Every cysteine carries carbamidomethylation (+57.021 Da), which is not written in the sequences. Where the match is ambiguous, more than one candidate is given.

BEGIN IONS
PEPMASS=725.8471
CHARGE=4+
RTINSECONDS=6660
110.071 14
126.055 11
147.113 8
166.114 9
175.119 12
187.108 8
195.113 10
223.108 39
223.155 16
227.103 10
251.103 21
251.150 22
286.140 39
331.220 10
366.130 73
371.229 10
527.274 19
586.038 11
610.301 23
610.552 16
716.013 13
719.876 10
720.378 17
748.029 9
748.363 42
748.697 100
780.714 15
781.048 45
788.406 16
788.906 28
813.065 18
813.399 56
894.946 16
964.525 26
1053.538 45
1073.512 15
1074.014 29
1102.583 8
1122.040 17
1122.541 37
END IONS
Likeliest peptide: no confident match
Neutral mass: 2899.359 Da

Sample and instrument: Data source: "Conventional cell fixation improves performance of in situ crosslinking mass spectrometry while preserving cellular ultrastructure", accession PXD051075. The study's record names Escherichia coli and Homo sapiens. Recorded for this sample: strain: A549; material: cells; treatment: no fixation; dose: 1 mM labeling reagent; time: 30 min labeling; medium: Ham's F-12K with 10% FBS. Enzyme used for proteolysis: trypsin. Instrument used: Orbitrap Eclipse. Fragmentation used: HCD.